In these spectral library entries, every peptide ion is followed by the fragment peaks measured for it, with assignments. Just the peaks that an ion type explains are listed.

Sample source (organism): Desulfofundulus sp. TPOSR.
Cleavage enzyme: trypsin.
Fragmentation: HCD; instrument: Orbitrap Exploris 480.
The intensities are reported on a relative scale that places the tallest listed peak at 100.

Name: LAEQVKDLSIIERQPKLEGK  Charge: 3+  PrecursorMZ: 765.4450
[101.071,10] <Imm-Q>
[129.103,33] <y1-H2O+>
[147.113,12] <y1+>
[157.134,35] <a2+>
[185.129,45] <b2+>
[204.135,54] <y2+>
[258.110,16] <EQ internal>
[314.173,21] <b3+>
[315.168,12] <y3-H2O+>
[333.178,20] <y3+>
[442.231,30] <b4+>
[446.263,17] <y4+>
[478.289,11] <y8++>
[541.300,15] <b5+>
[661.056,14] <y17+++>
[671.419,10] <y6+>
[704.072,64] <y18+++>
[727.750,54] <y19+++>
[728.084,83] <y19+++ isotope>
[755.955,25] <y13++>
[756.454,27] <y13++ isotope>
[759.442,56] <p-H2O+++>
[759.774,100] <p-NH3+++>
[784.426,11] <b7+>
[812.460,12] <b14++>
[813.468,49] <y14++>
[869.010,10] <y15-NH3++>
[877.519,90] <y15++>
[925.031,21] <b16++>
[927.052,55] <y16++>
[981.576,15] <b17++>
[982.080,23] <y17-H2O++>
[991.082,30] <y17++>
[1046.103,39] <b18++>
[1055.606,33] <y18++>
Match confidence: near certain, 99%

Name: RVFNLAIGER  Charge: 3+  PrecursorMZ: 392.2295
[102.055,2] <Imm-E>
[112.087,2] <Imm-R-NH3>
[120.081,9] <Imm-F>
[158.093,5] <y1-NH3+>
[175.120,19] <y1+>
[187.072,3] <GE internal>
[237.638,5] <y4++>
[256.178,7] <b2+>
[259.150,3] <b4++>
[262.122,2] <FN internal>
[304.163,3] <y2+>
[344.157,8] <y3-NH3+>
[361.184,53] <y3+>
[403.245,13] <b3+>
[457.244,6] <y4-NH3+>
[474.268,86] <y4+>
[489.294,7] <a4+>
[500.259,2] <b4-NH3+>
[517.290,100] <b4+>
[545.306,37] <y5+>
[602.379,30] <a5+>
[613.348,3] <b5-NH3+>
[630.375,42] <b5+>
[684.384,6] <b6-NH3+>
[701.413,19] <b6+>
Match confidence: near certain, 99%

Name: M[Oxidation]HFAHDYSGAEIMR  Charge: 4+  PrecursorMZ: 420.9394
[101.072,7] <GA-CO internal>
[102.056,76] <Imm-E>
[104.054,21] <Imm-M>
[110.072,16] <Imm-H>
[120.082,9] <Imm-F>
[129.067,7] <GA internal>
[136.077,21] <Imm-Y>
[158.094,10] <y1-NH3+>
[175.120,63] <y1+>
[210.127,13] <y3++>
[221.104,14] <b2-CH4SO+>
[285.102,17] <b2+>
[289.133,17] <y2-NH3+>
[306.161,100] <y2+>
[320.639,6] <b5++>
[378.152,49] <b6++>
[419.246,82] <y3+>
[432.174,8] <b3+>
[459.684,27] <b7++>
[494.196,37] <b8-H2O++>
[522.706,49] <b9-H2O++>
[530.280,51] <y4-H2O+>
[531.712,71] <b9++>
[548.288,39] <y4+>
[567.229,13] <b10++>
[640.257,6] <b5+>
[755.294,22] <b6+>
[1062.406,7] <b9+>
Match confidence: near certain, 99%

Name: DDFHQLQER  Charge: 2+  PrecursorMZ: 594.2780
[110.072,58] <Imm-H>
[120.081,33] <Imm-F>
[158.093,4] <y1-NH3+>
[175.120,23] <y1+>
[231.063,9] <b2+>
[266.126,5] <HQ internal>
[285.136,16] <FH internal>
[304.162,5] <y2+>
[405.716,66] <y6++>
[413.194,5] <FHQ internal>
[432.220,19] <y3+>
[470.737,12] <y7-NH3++>
[479.251,39] <y7++>
[487.195,13] <a4+>
[515.190,18] <b4+>
[536.764,14] <y8++>
[545.308,47] <y4+>
[585.275,9] <p-H2O++>
[585.764,26] <p-NH3++>
[643.248,16] <b5+>
[655.352,8] <y5-H2O+>
[656.337,16] <y5-NH3+>
[673.365,100] <y5+>
[756.339,9] <b6+>
[793.402,3] <y6-NH3+>
[810.424,44] <y6+>
[957.497,6] <y7+>
Match confidence: near certain, 99%

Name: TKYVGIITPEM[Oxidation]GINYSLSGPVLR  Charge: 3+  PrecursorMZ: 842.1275
[136.077,30] <Imm-Y>
[171.115,10] <GI internal>
[175.121,35] <y1+>
[187.145,9] <IT-CO internal>
[199.110,14] <TP internal>
[201.125,10] <SL internal>
[215.141,16] <IT internal>
[227.105,12] <PE internal>
[230.152,20] <b2+>
[385.246,11] <GIIT internal>
[393.216,14] <b3+>
[484.330,16] <y4+>
[492.291,15] <b4+>
[541.352,52] <y5+>
[544.249,11] <PEM[Oxidation]GI internal>
[628.378,100] <y6+>
[658.297,13] <PEM[Oxidation]GIN internal>
[662.394,30] <b6+>
[701.866,9] <b13-NH3++>
[741.468,56] <y7+>
[747.485,9] <a7+>
[775.475,46] <b7+>
[792.931,13] <y15-CH4SO++>
[816.412,16] <y15-NH3++>
[824.935,27] <y15++>
[825.440,34] <y15++ isotope>
[828.502,100] <y8+>
[875.455,23] <y16++>
[991.567,68] <y9+>
[1105.606,85] <y10+>
Match confidence: near certain, 99%